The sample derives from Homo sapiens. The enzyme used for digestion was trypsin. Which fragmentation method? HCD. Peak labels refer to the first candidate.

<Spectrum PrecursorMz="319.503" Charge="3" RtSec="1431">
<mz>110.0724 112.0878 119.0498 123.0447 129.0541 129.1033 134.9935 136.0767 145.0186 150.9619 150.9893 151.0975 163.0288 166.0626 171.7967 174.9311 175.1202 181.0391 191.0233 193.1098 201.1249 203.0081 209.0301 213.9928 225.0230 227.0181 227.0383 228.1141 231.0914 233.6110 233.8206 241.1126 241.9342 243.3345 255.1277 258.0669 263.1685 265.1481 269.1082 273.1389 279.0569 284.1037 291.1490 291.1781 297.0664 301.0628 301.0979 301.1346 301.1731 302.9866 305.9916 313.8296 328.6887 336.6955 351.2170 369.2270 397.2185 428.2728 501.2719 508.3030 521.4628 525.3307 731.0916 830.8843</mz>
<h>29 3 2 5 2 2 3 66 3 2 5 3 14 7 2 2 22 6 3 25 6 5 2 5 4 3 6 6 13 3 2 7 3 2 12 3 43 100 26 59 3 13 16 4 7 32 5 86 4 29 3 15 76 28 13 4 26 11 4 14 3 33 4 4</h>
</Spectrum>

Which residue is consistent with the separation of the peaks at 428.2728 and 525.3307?
The interval measures 97.0579 and matches proline (P), residue mass 97.0528.

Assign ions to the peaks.
175.1202 is y1 +R, 428.2728 is y3 +PR, 525.3307 is y4 +P, 263.1685 is y4^2, 328.6887 is y5^2 +M, 397.2185 is y6^2 +H, 265.1481 is y6^3, 301.1346 is b2 +YH, 508.3030 is y4-NH3, 273.1389 is a2, 313.8296 is p-NH3^3, 241.1126 is int HM-CO, 269.1082 is int HM, 351.2170 is int PPR, 110.0724 is imm(H), 112.0878 is imm(R-NH3), 136.0767 is imm(Y)

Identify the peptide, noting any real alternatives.
YHMPPRR
How sure: 0.99